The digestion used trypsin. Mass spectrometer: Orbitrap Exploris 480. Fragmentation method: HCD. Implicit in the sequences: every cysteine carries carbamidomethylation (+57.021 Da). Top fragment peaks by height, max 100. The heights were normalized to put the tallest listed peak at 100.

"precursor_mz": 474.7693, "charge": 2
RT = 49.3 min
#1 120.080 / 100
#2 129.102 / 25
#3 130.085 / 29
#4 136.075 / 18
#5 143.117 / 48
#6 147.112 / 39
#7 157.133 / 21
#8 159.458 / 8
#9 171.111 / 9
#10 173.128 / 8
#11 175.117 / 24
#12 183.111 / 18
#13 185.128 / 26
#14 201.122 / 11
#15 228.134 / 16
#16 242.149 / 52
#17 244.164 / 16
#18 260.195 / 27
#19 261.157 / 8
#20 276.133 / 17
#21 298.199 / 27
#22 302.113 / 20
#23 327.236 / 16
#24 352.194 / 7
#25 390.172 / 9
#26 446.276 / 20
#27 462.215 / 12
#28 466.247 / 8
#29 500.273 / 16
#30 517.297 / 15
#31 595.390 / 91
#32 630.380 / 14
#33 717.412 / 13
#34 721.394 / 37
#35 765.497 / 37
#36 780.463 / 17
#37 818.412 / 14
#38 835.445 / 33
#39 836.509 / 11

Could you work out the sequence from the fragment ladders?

The precursor m/z of 474.7693 at charge 2+ translates to a neutral mass of 947.524 Da.

The y ladder begins at 19.018 (water plus a proton) and is read from the C-terminus:
y1 147.112: +128.094 = K
y2 260.195: +113.083 = L/I
y3 446.276: +186.081 = W
y5 721.394: +275.118 = perhaps F + Q, or K + M(+15.99) (order unknown)
y6 835.445: +114.051 = N
Between the last y ion and the whole peptide (MH+): 113.09 = L/I

The steps fix LN[275.118]WLK, where a mass stands for residues that they leave open. I and L are not distinguished.

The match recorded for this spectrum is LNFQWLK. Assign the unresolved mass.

The gap of 275.118 is FQ, calculated 275.127.
Calculated mass 947.523 Da; observed 947.524 Da.

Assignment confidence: very high
Assignments: 147.112 = y1+; 260.195 = y2+; 446.276 = y3+; 721.394 = y5+; 835.445 = y6+; 228.134 = b2+; 129.102 = y1-H2O+; 130.085 = y1-NH3+; 818.412 = y6-NH3+; 466.247 = precursor-NH3++; 462.215 = int FQW; 120.080 = imm F